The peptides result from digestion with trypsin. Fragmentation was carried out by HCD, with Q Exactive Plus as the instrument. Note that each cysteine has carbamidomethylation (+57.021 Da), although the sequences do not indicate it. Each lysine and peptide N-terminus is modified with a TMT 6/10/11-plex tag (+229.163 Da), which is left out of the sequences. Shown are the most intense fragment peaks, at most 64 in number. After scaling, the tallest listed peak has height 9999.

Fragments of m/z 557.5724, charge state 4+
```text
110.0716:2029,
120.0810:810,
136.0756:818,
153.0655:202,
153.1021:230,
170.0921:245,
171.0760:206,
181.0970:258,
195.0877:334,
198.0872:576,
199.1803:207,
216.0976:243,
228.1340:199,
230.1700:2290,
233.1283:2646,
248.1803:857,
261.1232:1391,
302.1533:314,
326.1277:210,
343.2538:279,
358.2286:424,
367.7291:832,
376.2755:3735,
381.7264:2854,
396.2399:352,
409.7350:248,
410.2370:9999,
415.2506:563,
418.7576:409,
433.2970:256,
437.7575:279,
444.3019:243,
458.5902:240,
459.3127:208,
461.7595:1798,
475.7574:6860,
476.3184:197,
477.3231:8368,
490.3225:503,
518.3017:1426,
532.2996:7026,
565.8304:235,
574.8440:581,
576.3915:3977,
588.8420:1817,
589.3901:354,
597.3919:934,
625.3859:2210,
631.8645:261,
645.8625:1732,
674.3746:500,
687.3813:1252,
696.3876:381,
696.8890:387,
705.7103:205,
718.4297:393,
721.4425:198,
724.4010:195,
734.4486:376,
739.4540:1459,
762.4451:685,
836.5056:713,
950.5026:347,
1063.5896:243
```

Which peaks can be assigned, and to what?
Imm-H (110.0716); Imm-Y (136.0756); internal-HG (195.0877); internal-NT-H2O (198.0872); internal-NT (216.0976); internal-IN (228.1340); whole tag (230.1700); internal-PY-CO (233.1283); internal-PY (261.1232); internal-GML (302.1533); internal-HGM (326.1277); b1 (358.2286); y1 (376.2755); b5++ (381.7264); b6++ (410.2370); b2 (415.2506); y5++ (418.7576); y2-H2O (459.3127); b7++ (475.7574); y2 (477.3231); b8++ (532.2996); y3 (576.3915); b9++ (588.8420); a4 (597.3919); b4 (625.3859); b10++ (645.8625); b11-H2O++ (687.3813); b11++ (696.3876); b11++ M+1 (696.8890); y4-H2O (721.4425); a5 (734.4486); y4 (739.4540); b5 (762.4451); y5 (836.5056); b7 (950.5026); b8 (1063.5896)

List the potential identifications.
QGPLHGMLINTPYVTK
Certainty: 99%

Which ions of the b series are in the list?
b1, b2, b4, b5, b6, b7, b8, b9, b10 and b11.

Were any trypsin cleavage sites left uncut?
No missed cleavages.